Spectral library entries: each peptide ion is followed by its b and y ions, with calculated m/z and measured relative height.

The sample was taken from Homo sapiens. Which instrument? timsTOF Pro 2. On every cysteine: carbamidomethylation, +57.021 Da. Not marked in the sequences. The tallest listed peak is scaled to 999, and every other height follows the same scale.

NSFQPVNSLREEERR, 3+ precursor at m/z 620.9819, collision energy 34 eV
331.22 : 386 = y2; 349.15 : 516 = b3
359.68 : 260 = y5^2; 460.26 : 381 = y3
494.27 : 237 = y7^2; 537.79 : 372 = y8^2
572.30 : 51 = b10^2; 589.31 : 177 = y4
636.82 : 270 = b11^2; 644.34 : 395 = y10^2
673.33 : 256 = b6; 692.87 : 999 = y11^2
718.35 : 181 = y5; 756.90 : 460 = y12^2
830.43 : 455 = y13^2; 843.91 : 386 = b14^2
873.95 : 358 = y14^2; 874.45 : 418 = y6
1143.59 : 107 = b10

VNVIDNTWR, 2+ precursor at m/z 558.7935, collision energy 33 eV
214.12 : 999 = b2; 361.20 : 306 = y2
462.25 : 529 = y3; 576.29 : 790 = y4
691.32 : 515 = y5; 804.40 : 328 = y6
903.47 : 410 = y7; 1017.51 : 134 = y8

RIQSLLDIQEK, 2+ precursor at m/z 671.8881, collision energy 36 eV
276.16 : 549 = y2; 398.25 : 685 = b3
517.30 : 528 = y4; 598.37 : 500 = b5
711.45 : 285 = b6; 826.48 : 521 = b7
939.56 : 999 = b8; 945.53 : 400 = y8
1067.62 : 328 = b9; 1196.66 : 371 = b10

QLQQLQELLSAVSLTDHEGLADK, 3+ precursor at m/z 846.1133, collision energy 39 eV
242.15 : 659 = b2; 370.21 : 447 = b3
498.27 : 333 = b4; 503.28 : 212 = y5
642.83 : 848 = y12^2; 721.86 : 545 = y14^2
739.41 : 83 = b6; 769.38 : 643 = y7
778.40 : 583 = y15^2; 834.94 : 651 = y16^2
868.45 : 379 = b7; 884.41 : 333 = y8
899.47 : 386 = y17^2; 963.49 : 999 = y18^2
981.54 : 303 = b8; 985.46 : 220 = y9
1020.04 : 500 = y19^2; 1084.07 : 250 = y20^2
1094.62 : 151 = b9; 1098.54 : 447 = y10
1138.10 : 500 = b21^2; 1148.09 : 416 = y21^2
1181.65 : 409 = b10; 1355.68 : 235 = y13
1442.71 : 83 = y14

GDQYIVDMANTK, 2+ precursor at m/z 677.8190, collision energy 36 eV
248.16 : 171 = y2; 301.11 : 999 = b3
362.20 : 491 = y3; 433.24 : 154 = y4
464.18 : 200 = b4; 564.28 : 668 = y5
577.26 : 325 = b5; 676.33 : 679 = b6
679.31 : 919 = y6; 778.38 : 702 = y7
791.36 : 263 = b7; 891.46 : 480 = y8
1054.52 : 126 = y9

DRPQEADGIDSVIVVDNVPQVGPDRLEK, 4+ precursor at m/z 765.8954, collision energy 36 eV
272.14 : 999 = b2; 389.24 : 482 = y3
435.19 : 338 = b8^2; 491.73 : 565 = b9^2
497.25 : 372 = b4; 549.25 : 289 = b10^2
569.81 : 558 = y10^2; 592.76 : 427 = b11^2
626.29 : 469 = b5; 642.30 : 227 = b12^2
676.37 : 730 = y12^2; 697.33 : 331 = b6
698.84 : 627 = b13^2; 733.88 : 606 = y13^2
783.42 : 489 = y14^2; 812.35 : 165 = b7
814.44 : 400 = y7; 832.95 : 503 = y15^2
869.37 : 276 = b8; 889.49 : 407 = y16^2
913.51 : 158 = y8; 939.03 : 407 = y17^2
982.46 : 276 = b9; 982.54 : 462 = y18^2
1040.06 : 455 = y19^2; 1041.57 : 276 = y9
1097.49 : 358 = b10; 1125.11 : 579 = y21^2
1138.62 : 792 = y10; 1184.52 : 282 = b11
1283.59 : 296 = b12; 1396.67 : 365 = b13
1466.76 : 469 = y13

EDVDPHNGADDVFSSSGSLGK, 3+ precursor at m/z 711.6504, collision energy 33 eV
317.22 : 500 = y3; 435.22 : 515 = y9^2
459.17 : 310 = b4; 461.27 : 272 = y5
548.30 : 545 = y6; 635.34 : 999 = y7
693.28 : 182 = b6; 722.37 : 931 = y8
789.36 : 477 = y16^2; 807.33 : 454 = b7
837.89 : 598 = y17^2; 869.44 : 515 = y9
935.39 : 204 = b9; 944.94 : 659 = y19^2
965.41 : 333 = b19^2; 968.50 : 83 = y10
1165.44 : 568 = b11; 1264.51 : 136 = b12
1440.66 : 340 = y15